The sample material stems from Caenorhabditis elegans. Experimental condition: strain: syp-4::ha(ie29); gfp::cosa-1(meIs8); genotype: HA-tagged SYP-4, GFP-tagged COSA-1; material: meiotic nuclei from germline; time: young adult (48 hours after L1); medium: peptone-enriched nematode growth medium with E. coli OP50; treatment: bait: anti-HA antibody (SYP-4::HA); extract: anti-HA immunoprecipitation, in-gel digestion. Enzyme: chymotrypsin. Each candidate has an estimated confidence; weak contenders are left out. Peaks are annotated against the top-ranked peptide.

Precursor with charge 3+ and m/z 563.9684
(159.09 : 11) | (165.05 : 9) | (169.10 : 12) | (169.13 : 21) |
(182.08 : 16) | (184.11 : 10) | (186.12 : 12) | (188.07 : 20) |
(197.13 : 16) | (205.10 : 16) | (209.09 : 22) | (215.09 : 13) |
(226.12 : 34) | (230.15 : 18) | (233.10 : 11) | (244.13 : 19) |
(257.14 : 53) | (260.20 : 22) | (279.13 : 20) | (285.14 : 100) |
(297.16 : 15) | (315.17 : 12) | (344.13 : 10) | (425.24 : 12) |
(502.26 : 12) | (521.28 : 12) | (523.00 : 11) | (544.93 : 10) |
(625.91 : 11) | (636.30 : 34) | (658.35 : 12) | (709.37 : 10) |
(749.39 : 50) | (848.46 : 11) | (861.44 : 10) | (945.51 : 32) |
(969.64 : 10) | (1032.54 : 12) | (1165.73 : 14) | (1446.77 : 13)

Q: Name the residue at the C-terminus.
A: Leucine or isoleucine (L/I)

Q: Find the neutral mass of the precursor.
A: Evaluating 3 × (m/z − 1.00728) gives 1688.883 Da.

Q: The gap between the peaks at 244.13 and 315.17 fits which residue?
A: For a gap of 71.04, the match is alanine (A), with residue mass 71.04.

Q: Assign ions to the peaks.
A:
b2-H2O 226.12
b2 244.13
y2 260.20
b3-H2O 297.16
b3 315.17
PVID internal 425.24
y4 521.28
y5 636.30
b7 658.35
y6 749.39
y7 848.46
y8 945.51
y9 1032.54
y14 1446.77

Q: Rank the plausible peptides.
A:
1. DKATGGKSPVIDC[+57.0215]TKL - firm